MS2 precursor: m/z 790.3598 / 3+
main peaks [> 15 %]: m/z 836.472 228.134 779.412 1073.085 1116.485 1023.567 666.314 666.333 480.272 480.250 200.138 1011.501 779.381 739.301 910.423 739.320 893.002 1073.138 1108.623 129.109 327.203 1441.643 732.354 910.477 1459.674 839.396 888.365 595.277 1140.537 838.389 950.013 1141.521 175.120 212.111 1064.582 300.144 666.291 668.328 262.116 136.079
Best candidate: VEMNHQVYDIETMLADSAFR
Confidence: 99%
Mods: none; Formula: C102H157N27O34S2; Precursor error: -10.6 ppm; Explained intensity: 34%; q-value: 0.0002; Observed mass: 2368.058 Da
Explained peaks: 779.412 y7, 1116.485 b9, 666.314 y6, 480.250 y4, 1011.501 y9, 739.320 b6, 1441.643 b12-H2O, 1459.674 b12, 839.396 b7 isotope, 595.277 y5, 1140.537 y10, 838.389 b7, 175.120 y1, 136.079 imm Y

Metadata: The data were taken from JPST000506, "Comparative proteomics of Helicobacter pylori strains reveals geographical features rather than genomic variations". Sample conditions: organism: Helicobacter pylori. Protease: trypsin.